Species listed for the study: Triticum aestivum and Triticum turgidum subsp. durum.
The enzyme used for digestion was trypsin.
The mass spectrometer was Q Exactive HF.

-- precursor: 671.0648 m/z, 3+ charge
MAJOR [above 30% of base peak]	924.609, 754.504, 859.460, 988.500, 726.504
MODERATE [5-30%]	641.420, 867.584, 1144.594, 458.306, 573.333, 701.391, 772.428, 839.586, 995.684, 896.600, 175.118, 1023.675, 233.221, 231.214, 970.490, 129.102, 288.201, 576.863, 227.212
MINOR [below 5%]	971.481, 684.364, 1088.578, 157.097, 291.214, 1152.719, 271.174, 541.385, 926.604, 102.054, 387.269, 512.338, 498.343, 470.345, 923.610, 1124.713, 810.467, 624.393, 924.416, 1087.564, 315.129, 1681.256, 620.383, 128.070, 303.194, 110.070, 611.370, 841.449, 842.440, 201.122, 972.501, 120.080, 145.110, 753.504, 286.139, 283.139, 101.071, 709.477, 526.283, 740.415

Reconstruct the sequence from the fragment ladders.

The precursor m/z of 671.0648 at charge 3+ translates to a neutral mass of 2010.173 Da.

Take water plus a proton (19.018) as the start and read the y series from the C-terminus:
y1 175.118: +156.100 = R
y2 288.201: +113.083 = L/I
y3 387.269: +99.068 = V
y4 458.306: +71.037 = A
y5 573.333: +115.027 = D
y6 701.391: +128.058 = Q
y7 772.428: +71.037 = A
y8 859.460: +87.032 = S
y9 988.500: +129.040 = E
y10 1087.564: +99.064 = V
y11 1144.594: +57.030 = G
Remainder from the last y ion to MH+: 866.59 = unidentified residues

The b ions, taken from the N-terminus, build up from a proton (1.007):
b(n) 641.420: +640.413 = unidentified residues
b(n) 754.504: +113.084 = L/I
b(n) 867.584: +113.080 = L/I
b(n) 924.609: +57.025 = G
b(n) 1023.675: +99.066 = V
b(n) 1152.719: +129.044 = E

Combined: (640.413 Da)LLGVESAQDAVLR. These steps give only the mass of each gap. L = Leu or Ile.

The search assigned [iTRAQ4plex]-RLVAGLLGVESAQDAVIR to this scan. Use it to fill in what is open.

640.413 = [iTRAQ4plex]-RLVAG (calculated 640.414)
Calculated mass 2010.171 Da; observed 2010.173 Da.

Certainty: secure
What each peak is: y1+ (175.118); y2+ (288.201); y3+ (387.269); y4+ (458.306); y5+ (573.333); y6+ (701.391); y7+ (772.428); y8+ (859.460); y9+ (988.500); y10+ (1087.564); y11+ (1144.594); b5+ (641.420); b6+ (754.504); b7+ (867.584); b8+ (924.609); b9+ (1023.675); b9++ (512.338); b10+ (1152.719); b10++ (576.863); b11++ (620.383); y2-NH3+ (271.174); y6-NH3+ (684.364); y8-H2O+ (841.449); y8-NH3+ (842.440); y9-H2O+ (970.490); y9-NH3+ (971.481); b5-NH3+ (624.393); b11-H2O++ (611.370); a6+ (726.504); a7+ (839.586); a9+ (995.684); int GV-CO (129.102); int GV (157.097); int GVE (286.139); int AQD (315.129); imm Q (101.071); imm E (102.054); whole tag (145.110)